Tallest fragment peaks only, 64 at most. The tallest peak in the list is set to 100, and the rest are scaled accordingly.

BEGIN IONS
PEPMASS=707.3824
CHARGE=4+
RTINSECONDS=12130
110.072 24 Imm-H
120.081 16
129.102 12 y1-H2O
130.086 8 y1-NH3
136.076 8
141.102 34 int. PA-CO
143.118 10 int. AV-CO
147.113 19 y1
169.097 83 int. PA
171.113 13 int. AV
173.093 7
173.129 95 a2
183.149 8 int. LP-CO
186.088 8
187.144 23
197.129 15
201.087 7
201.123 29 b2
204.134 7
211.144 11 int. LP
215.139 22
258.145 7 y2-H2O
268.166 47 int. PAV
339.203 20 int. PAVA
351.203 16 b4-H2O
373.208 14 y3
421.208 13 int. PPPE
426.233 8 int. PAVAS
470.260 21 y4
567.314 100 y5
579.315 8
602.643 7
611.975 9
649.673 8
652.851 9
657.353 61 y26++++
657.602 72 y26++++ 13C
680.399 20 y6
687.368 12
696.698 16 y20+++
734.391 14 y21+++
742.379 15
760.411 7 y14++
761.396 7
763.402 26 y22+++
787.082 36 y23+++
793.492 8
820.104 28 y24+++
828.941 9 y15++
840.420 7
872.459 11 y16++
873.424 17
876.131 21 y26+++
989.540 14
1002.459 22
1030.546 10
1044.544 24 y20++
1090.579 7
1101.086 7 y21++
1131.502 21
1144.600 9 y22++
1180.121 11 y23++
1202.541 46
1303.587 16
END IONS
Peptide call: SLPAVASLGSSLSHSQSLSSHLLPPPEK
Estimated confidence: secure, 99%
Mods: none | Elemental formula: C124H204N34O41 | Monoisotopic mass: 2825.4923 Da | Organism: Homo sapiens | Neutral mass: 2825.500 Da

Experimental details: The biological source of the sample is Homo sapiens. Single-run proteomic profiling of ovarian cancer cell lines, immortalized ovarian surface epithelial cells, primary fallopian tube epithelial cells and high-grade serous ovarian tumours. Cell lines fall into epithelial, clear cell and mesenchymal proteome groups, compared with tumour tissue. Sample conditions: material: cell line; strain: SKOV3IP1. Digestion was done with trypsin. Fragmentation type: HCD.